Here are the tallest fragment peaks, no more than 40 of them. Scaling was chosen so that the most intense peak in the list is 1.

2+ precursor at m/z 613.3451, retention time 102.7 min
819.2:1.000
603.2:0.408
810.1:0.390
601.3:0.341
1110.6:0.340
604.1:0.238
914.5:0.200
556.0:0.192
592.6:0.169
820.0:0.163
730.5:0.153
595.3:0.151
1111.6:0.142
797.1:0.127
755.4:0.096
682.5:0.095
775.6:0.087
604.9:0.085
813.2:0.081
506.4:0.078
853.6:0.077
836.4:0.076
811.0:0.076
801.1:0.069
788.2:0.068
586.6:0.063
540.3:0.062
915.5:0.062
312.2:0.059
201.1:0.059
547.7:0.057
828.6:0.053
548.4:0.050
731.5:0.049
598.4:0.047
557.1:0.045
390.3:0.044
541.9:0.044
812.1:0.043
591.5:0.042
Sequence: LIYPSGPSVPVP (90%)
Chemical formula: C59H92N12O16
Theoretical neutral mass: 1224.6754 Da
Cleavages seen: 4 of 11
Protein: Microfibril-associated glycoprotein 4 (MFAP4, P55083)
Precursor neutral mass: 1224.676 Da
Termini: one end was not made by the enzyme
Order not shown by the fragments: L1-Y3, P4-G6, P7-V9, P10-V11
Peak identities: 312.2 y3; 390.3 b3; 595.3 y6; 836.4 y9; 914.5 b9; 915.5 b9 iso1; 1110.6 b11; 1111.6 b11 iso1

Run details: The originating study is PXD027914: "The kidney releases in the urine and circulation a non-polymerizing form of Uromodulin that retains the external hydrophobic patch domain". Taxon: Homo sapiens. Sample conditions: method: Orbitrap Fusion Lumos, chymotrypsin digest, CID. Peptides were produced with chymotrypsin as the protease. Dissociation method: CID. Fragment tolerance: 0.5 m/z.